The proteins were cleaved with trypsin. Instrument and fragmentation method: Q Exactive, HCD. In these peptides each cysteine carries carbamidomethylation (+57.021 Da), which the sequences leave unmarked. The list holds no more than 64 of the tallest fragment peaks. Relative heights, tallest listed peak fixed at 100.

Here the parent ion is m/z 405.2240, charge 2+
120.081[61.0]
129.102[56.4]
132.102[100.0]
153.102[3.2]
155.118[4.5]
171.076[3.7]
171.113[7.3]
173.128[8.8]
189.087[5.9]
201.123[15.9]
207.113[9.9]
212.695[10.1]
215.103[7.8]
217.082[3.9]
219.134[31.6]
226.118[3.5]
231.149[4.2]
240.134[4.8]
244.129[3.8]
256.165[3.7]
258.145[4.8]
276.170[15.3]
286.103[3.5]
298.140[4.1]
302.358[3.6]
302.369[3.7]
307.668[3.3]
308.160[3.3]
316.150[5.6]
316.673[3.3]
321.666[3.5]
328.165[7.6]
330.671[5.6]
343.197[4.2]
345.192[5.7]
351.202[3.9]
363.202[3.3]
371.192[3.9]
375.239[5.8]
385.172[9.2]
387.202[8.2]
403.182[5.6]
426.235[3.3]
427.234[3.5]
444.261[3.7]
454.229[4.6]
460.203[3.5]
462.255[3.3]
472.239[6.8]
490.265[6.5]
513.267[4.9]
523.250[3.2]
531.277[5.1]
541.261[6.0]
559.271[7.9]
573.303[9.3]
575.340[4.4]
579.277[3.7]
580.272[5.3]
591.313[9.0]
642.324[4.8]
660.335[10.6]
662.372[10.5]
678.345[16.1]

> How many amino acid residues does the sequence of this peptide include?
Length: 7 residues.

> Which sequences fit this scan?
FKVDTSL
Assignment confidence: 99%

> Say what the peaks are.
y1 132.102 | immonium F 120.081 | y2 219.134 | b6 678.345 | y2-H2O 201.123 | b2 276.170 | b6-H2O 660.335 | y6 662.372 | b5-H2O 573.303 | b5 591.313 | int(VD) 215.103 | b4 490.265 | int(TS) 189.087 | b3 375.239 | int(VDTS) 403.182 | int(VDT) 316.150 | b6-H2O^2 330.671 | int(KVD) 343.197 | int(VDT-H2O) 298.140 | int(DT) 217.082 | int(TS-H2O) 171.076

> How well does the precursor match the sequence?
Calc. m/z 405.2238, error +0.5 ppm.

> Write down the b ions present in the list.
b2, b3, b4, b5 and b6.

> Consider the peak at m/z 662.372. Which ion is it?
m/z 662.372 is assigned as y6, that is, the last 6 residues (KVDTSL), charge 1+.